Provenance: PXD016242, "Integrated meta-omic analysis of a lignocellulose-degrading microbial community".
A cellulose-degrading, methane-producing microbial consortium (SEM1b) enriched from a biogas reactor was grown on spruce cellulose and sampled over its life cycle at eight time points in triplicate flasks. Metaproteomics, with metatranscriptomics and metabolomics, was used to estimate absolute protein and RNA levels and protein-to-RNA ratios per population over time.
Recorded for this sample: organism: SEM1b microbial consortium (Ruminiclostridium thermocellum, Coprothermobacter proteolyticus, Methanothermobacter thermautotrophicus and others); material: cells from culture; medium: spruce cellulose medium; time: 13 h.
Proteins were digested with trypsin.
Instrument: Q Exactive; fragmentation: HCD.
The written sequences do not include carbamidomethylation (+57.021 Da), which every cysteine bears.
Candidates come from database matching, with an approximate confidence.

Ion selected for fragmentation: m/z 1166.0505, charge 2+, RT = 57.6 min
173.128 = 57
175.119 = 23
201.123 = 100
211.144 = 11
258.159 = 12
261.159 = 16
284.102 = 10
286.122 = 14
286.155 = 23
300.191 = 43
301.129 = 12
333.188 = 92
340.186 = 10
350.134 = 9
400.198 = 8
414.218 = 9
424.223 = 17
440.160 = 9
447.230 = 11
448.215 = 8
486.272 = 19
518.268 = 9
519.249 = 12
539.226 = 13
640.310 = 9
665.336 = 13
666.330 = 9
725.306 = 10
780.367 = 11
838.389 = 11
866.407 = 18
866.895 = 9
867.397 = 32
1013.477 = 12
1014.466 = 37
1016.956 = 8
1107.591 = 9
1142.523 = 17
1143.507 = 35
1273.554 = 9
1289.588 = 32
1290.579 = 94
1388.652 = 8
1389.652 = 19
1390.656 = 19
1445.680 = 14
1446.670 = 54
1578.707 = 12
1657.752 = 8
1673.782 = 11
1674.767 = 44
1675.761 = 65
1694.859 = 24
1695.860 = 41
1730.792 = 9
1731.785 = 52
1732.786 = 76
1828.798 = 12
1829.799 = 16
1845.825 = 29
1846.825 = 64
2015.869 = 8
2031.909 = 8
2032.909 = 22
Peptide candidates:
* TVVWNGPMGVFEFSN(deam)FANGTR, 0.60
* TVVWNGPMGVFEFSNFAN(deam)GTR, 0.35
These differ only in where the modification sits.
Taxon: Acetivibrio thermocellus
Measured neutral mass: 2330.086 Da
Fragment ions (top candidate):
173.13 a(2)
175.12 y(1)
201.12 b(2)
258.16 y(2)-H2O
286.12 int. GPM
286.16 int. VW
300.19 b(3)
301.13 int. WN
333.19 y(3)
350.13 int. FSN(deam)
400.20 int. VWN
447.23 y(4)
486.27 b(4)
518.27 y(5)
640.31 b(6)-NH3
665.34 y(6)
780.37 y(7)
866.41 y(16)²⁺
867.40 y(8)
1014.47 y(9)
1143.51 y(10)
1273.55 y(11)-NH3
1290.58 y(11)
1389.65 y(12)
1390.66 y(12) 13C
1446.67 y(13)
1657.75 y(15)-NH3
1674.77 y(15)
1675.76 y(15) 13C
1731.79 y(16)
1732.79 y(16) 13C
1828.80 y(17)-NH3
1829.80 y(17)-NH3 13C
1845.83 y(17)
2031.91 y(18)